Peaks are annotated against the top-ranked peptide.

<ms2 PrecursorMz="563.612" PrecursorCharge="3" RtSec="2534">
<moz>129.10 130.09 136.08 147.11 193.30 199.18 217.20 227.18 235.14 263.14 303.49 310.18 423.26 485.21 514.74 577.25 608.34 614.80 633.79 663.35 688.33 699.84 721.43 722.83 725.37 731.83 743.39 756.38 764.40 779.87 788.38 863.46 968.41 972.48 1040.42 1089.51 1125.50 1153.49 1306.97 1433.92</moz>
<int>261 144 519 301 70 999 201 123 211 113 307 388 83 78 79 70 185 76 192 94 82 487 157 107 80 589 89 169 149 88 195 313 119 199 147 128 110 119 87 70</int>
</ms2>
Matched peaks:
- a2, 199.18
- y13^2, 731.83
- imm. Y, 136.08
- y13-CH4SO^2, 699.84
- y2, 310.18
- y1, 147.11
- y1-H2O, 129.10
- y9, 972.48
- y14^2, 788.38
- y5, 608.34
- b7-H2O, 756.38
- y6, 721.43
- y1-NH3, 130.09
- b2, 227.18
- b9, 968.41
- y13-H2O^2, 722.83
- y14-NH3^2, 779.87
- y3, 423.26
- y12^2, 688.33
- y11^2, 614.80
Top hit: IISM(ox)QQGGDLGQIYK + a sodium ion in place of a proton (+21.982 Da) (site open)
Confidence: high, 90%

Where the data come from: The biological material was derived from Drosophila melanogaster. The sample: material: cultured cells; medium: Schneider's Drosophila medium; time: 48 h. The peptides result from digestion with trypsin. Recorded with HCD fragmentation (instrument: Q Exactive HF).